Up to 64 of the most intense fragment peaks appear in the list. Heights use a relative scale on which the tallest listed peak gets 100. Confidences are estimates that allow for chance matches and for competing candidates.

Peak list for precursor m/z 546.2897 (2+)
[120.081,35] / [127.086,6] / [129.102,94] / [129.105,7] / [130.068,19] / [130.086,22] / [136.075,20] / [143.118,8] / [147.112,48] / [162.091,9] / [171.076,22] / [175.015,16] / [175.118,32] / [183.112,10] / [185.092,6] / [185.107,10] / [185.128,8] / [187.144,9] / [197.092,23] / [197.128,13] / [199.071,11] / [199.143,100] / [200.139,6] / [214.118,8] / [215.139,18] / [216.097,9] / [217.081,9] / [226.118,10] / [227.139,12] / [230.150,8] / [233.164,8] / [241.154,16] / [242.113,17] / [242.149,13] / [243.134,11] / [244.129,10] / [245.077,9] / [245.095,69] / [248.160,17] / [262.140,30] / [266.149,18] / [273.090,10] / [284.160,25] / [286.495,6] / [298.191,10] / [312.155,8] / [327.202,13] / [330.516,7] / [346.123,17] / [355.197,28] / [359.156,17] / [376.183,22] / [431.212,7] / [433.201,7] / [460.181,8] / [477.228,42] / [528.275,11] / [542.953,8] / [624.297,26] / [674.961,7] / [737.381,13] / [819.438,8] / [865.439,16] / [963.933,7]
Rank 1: (+26)-ISGALFTNDK
Chance of being right: 90%
Monoisotopic mass: 1090.5659 Da | Precursor error: -0.9 ppm | Share of listed intensity explained: 52% | Bond coverage: 8 of 9 | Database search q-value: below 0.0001 | Source protein: Structural maintenance of chromosomes flexible hinge domain-containing protein 1 (SMCHD1, A6NHR9) | Location: 509-518 | Organism: Homo sapiens | Residues the ladder does not order: I1-S2
Annotation: 120.081: imm(F); 129.102: y1-H2O; 130.086: y1-NH3; 147.112: y1; 185.128: internal-AL; 199.143: a2; 216.097: internal-TN; 227.139: b2; 242.149: internal-GAL; 244.129: y2-H2O; 262.140: y2; 266.149: b3-H2O; 284.160: b3; 327.202: a4; 355.197: b4; 359.156: y3-NH3; 376.183: y3; 477.228: y4; 624.297: y5; 737.381: y6; 865.439: y8

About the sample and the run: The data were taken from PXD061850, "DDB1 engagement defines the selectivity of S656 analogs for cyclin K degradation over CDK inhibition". Sample: Homo sapiens. Conditions of this sample: strain: OCI-AML5; material: cells. Proteolytic enzyme: trypsin. For these measurements the instrument was Q Exactive HF and fragmentation was done by HCD.